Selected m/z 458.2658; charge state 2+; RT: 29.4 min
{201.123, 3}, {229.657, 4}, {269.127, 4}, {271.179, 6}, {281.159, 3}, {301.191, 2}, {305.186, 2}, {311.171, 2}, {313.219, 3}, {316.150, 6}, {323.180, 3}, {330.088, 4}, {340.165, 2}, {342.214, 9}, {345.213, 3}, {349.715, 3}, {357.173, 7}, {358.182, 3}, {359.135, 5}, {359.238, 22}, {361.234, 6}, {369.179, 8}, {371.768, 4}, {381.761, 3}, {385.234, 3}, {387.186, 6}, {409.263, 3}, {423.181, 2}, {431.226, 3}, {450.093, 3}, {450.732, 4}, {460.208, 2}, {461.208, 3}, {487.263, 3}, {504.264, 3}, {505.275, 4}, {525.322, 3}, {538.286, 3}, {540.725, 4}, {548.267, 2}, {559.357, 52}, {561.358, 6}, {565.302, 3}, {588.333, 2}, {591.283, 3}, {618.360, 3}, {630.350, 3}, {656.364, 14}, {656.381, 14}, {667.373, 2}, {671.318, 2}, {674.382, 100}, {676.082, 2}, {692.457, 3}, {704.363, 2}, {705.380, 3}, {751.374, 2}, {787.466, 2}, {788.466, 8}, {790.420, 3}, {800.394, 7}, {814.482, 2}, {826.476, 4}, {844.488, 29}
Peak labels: y3 +AIR 359.238; y4++ +V 229.657; y5 +T 559.357; y6 +D 674.382; y7 +L 787.466; y8 +G 844.488; b4 357.173; y2-NH3 271.179; y3-NH3 342.214; y6-H2O 656.364; y7-H2O++ 385.234; y8-H2O 826.476; int(TV) 201.123; int(DTV) 316.150; int(GLDT) 387.186
Proposed peptide: AGLDTVAIR (99%)
Molecular formula: C39H70N12O13
Calculated monoisotopic mass: 914.5185 Da
Precursor mass error: -1.6 ppm
Bond coverage: 6 of 8
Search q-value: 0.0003
Source protein: Threonylcarbamoyl-AMP synthase (CCNA_03501, A0A0H3CDG1)
Species: Caulobacter vibrioides
Neutral mass: 914.517 Da
Order taken from the database: A7-R9

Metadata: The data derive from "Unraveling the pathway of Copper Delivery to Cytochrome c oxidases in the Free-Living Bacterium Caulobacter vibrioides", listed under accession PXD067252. Sample from Caulobacter vibrioides NA1000. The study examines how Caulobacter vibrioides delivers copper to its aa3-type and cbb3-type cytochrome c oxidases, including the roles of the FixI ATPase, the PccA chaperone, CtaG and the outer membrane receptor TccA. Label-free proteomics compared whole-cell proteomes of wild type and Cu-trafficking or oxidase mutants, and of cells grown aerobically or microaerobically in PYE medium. Recorded for this sample: strain: NA1000; material: whole cells. Proteins were subjected to digestion with trypsin. The instrument used was timsTOF Pro.